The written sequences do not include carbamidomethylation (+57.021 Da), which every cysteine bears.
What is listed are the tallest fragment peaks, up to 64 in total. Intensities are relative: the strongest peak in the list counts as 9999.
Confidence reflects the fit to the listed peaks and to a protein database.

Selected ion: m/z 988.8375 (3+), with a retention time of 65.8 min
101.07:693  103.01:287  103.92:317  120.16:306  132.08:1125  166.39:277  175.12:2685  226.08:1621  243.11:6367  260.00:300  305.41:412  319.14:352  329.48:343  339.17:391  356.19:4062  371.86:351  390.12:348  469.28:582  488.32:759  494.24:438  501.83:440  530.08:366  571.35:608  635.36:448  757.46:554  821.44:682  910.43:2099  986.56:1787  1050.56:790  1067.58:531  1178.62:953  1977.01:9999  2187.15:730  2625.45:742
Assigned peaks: 175.12 [y1+ +R], 488.32 [y4+ +SLL], 635.36 [y5+ +M[+15.9949]], 821.44 [y7+ +SV], 1050.56 [y9+ +TQ], 1178.62 [y10+ +Q], 243.11 [b2+ +NQ], 356.19 [b3+ +I], 469.28 [b4+ +L], 757.46 [y7-CH4SO+], 226.08 [b2-NH3+], 339.17 [b3-NH3+], 101.07 [imm(Q)]
Potential peptides: {"NQILTQSGTAM[+15.9949]LAQANQQTQSVM[+15.9949]SLLR": "good, 90%"}
Modifications: oxidation on M11 and oxidation on M23; Chemical formula: C121H210N38O44S2; Monoisotopic mass: 2963.4805 Da; Matched intensity: 48%; Bonds covered: 9 of 26; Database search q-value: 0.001; Residues the ladder does not order: N1-Q2, T5-Q17, T19-Q20, S21-V22, S24-L26

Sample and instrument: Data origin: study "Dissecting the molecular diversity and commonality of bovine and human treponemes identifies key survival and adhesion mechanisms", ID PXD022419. Sample conditions: organism: Treponema sp. T19; material: cell pellet. The sample was digested using trypsin. Instrument: Q Exactive.